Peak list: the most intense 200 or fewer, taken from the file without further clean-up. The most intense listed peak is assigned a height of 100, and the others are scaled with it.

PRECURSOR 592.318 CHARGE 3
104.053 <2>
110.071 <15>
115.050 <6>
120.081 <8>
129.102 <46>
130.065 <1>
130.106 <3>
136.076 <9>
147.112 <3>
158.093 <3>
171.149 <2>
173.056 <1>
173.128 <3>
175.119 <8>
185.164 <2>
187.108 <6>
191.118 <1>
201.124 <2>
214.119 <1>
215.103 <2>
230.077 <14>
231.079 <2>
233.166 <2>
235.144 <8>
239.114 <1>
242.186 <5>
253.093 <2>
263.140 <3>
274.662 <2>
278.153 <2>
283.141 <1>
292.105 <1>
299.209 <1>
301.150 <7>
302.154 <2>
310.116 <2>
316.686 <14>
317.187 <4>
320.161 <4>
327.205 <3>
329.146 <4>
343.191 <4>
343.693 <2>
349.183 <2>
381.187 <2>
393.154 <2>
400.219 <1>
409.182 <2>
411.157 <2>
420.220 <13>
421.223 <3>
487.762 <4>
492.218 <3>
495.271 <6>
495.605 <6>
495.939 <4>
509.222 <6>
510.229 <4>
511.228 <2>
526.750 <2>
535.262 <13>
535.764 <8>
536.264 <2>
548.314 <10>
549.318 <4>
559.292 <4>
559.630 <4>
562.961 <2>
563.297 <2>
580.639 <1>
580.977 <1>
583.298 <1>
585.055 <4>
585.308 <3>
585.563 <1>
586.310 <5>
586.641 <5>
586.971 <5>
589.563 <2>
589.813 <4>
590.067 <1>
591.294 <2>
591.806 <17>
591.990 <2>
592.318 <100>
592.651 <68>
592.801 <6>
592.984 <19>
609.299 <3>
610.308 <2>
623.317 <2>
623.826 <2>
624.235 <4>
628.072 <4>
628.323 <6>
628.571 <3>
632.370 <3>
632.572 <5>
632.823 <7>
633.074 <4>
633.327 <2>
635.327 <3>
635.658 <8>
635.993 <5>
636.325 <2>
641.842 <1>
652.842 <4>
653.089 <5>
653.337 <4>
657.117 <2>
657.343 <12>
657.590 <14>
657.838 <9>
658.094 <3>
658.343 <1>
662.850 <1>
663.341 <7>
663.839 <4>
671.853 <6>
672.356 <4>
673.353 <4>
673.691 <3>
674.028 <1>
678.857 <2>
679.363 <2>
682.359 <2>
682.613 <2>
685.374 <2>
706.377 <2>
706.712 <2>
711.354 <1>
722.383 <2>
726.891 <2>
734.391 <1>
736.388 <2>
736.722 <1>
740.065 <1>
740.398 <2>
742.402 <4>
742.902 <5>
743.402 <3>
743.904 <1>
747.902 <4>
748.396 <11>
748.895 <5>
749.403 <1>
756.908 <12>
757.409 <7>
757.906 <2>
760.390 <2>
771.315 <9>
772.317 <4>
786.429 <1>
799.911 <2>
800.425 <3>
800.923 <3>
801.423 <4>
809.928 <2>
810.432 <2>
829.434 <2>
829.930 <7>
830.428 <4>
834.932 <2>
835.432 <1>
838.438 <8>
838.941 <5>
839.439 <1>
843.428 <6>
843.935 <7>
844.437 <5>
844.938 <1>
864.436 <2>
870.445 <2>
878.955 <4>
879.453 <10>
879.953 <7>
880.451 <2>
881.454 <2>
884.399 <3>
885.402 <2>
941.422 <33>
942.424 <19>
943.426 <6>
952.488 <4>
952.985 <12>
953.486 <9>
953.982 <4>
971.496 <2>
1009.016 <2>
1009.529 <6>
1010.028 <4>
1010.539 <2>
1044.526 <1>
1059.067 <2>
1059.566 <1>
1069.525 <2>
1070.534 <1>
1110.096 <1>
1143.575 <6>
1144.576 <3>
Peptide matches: {"VYGIPRDQVDAVMRR": "99%"}
Modifications: none
Chemical formula: C76H127N25O22S
Matched intensity: 38%
Cleavages seen: 9 of 14
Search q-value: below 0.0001
From protein: DNA polymerase I (polA, B2UNN5)
Organism: Akkermansia muciniphila
Observed mass: 1773.932 Da
Order taken from the database: R6-D7, Q8-D10, A11-V12, M13-R14
Identified fragments:
mz,ion
104.053,imm. M
136.076,imm. Y
158.093,y1-NH3
175.119,y1
235.144,a2
263.140,b2
302.154,int(AVM)
316.686,y5^2+
317.187,y5^2+ isotope
320.161,b3
487.762,y8^2+
559.292,y14^3+
559.630,y14^3+ isotope
563.297,b10-H2O^2+
586.310,precursor-H2O^3+
586.641,precursor-NH3^3+
586.971,precursor-NH3^3+ isotope
592.318,precursor^3+
592.651,precursor^3+ isotope
592.984,precursor^3+ 2nd isotope
623.317,y10^2+
632.370,y5
657.343,b12^2+
662.850,y11-H2O^2+
663.341,y11-NH3^2+
663.839,y11-NH3^2+ isotope
671.853,y11^2+
672.356,y11^2+ isotope
747.902,y13-H2O^2+
748.396,y13-NH3^2+
748.895,y13-NH3^2+ isotope
749.403,y13-NH3^2+ 2nd isotope
756.908,y13^2+
757.409,y13^2+ isotope
757.906,y13^2+ 2nd isotope
800.923,b14^2+
801.423,b7
829.434,y7-NH3
829.930,y14-NH3^2+
830.428,y14-NH3^2+ isotope
838.438,y14^2+
838.941,y14^2+ isotope
839.439,y14^2+ 2nd isotope
1143.575,b10
1144.576,b10 isotope
Probable second peptide in the scan: GGDVVGDHTVIFASDGERLELTHKASSR [z=5] - b2 115.050, b3 230.077, b4 329.146, y3 349.183, y4 420.220, y5 548.314, y6 685.374

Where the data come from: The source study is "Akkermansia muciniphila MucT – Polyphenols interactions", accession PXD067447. Sample species: Akkermansia muciniphila ATCC BAA-835. The sample: strain: MucT (ATCC BAA-835); material: cells; medium: basal medium; treatment: vehicle control; time: 12 h. Digestion protease: trypsin. Spectra were acquired by HCD fragmentation; the instrument was Orbitrap Exploris 480.